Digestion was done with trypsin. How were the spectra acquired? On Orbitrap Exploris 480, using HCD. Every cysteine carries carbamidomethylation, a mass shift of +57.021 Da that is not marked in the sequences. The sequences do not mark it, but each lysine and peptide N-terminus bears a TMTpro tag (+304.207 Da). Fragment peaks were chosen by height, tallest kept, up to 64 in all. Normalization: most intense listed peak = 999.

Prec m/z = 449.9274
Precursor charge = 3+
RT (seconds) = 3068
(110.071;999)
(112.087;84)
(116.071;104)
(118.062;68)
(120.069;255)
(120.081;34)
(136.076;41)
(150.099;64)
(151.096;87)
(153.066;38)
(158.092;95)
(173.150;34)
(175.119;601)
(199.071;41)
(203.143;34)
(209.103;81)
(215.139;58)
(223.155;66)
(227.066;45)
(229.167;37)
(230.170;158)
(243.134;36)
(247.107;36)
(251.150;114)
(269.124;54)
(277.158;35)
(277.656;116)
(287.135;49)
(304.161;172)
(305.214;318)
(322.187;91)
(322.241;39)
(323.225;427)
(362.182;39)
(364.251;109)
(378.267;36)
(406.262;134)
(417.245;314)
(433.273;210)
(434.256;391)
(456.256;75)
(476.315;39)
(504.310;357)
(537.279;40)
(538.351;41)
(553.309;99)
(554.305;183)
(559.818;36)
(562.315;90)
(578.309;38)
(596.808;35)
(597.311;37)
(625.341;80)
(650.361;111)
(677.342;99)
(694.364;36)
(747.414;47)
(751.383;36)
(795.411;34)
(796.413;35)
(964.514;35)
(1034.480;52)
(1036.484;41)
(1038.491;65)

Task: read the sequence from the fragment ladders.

Charge 3+ and m/z 449.9274 put the neutral mass of the precursor at 1346.760 Da.

Starting from water plus a proton (19.018), the y series reads from the C-terminus:
y1 175.119: +156.101 = R
y? 456.256: +281.137 = residues not identified by this step
y? 553.309: +97.053 = P
y? 650.361: +97.052 = P
y? 747.414: +97.053 = P
MH+ exceeds the last y ion by 600.35, corresponding to residues not identified by this step

In the b series, reading runs from the N-terminus and begins at a proton (1.007):
b1 433.273: +432.266 = Q with the terminal +304.21
b2 504.310: +71.037 = A

Between the cleavages of b 504.310 and y 747.414, by the precursor mass: 97.05 = P

These singly charged ions give only part of the sequence: QAPPPP(281.137 Da)R.

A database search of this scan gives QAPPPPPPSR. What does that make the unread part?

PPS accounts for the 281.137 gap (calc. 281.138).
Peptide mass: 1346.763 Da (calculated).

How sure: very high
Ion assignments: 175.119: y(1), 504.310: b(2), 305.214: intact tag, 433.273: b(1), 650.361: y(6), 553.309: y(5), 158.092: y(1)-NH3, 112.087: Imm-R-NH3, 456.256: y(4), 747.414: y(7), 476.315: a(2), 277.158: y(5)++